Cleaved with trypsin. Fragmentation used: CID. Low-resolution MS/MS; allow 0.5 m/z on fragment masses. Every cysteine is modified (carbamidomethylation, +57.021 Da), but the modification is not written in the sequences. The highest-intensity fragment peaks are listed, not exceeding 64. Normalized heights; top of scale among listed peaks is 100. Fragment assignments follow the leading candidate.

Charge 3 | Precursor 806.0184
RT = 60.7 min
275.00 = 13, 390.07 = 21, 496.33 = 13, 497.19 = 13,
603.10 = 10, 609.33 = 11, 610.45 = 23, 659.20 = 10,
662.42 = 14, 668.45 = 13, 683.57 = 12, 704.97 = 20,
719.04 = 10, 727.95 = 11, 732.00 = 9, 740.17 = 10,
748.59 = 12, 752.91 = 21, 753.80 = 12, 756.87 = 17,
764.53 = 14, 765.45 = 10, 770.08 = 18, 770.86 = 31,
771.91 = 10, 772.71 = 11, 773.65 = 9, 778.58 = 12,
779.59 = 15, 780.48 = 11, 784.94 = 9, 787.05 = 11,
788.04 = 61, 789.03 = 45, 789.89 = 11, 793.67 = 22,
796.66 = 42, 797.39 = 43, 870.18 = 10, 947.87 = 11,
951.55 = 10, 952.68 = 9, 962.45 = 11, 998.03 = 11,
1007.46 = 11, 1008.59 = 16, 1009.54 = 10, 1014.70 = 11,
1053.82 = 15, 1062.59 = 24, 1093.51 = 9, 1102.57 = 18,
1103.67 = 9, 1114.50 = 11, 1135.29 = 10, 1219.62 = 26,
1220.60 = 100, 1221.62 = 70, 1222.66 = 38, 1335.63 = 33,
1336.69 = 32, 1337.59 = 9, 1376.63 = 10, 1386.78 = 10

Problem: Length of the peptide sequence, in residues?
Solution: 20 residues in total.

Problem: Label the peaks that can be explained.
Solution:
390.07: y3
662.42: b11++
668.45: b5
727.95: b12++
784.94: b13++
796.66: b6
962.45: y8
998.03: y17++
1062.59: y18++
1093.51: y9

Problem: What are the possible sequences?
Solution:
#1 YEEMDKEAQAQMNEELSGWK [0.99]

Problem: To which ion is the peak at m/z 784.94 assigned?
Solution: That's b13++ at m/z 784.94, in other words the first 13 residues (YEEMDKEAQAQMN), charge 2+.

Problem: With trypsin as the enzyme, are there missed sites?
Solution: 1; cleavage was missed after K6.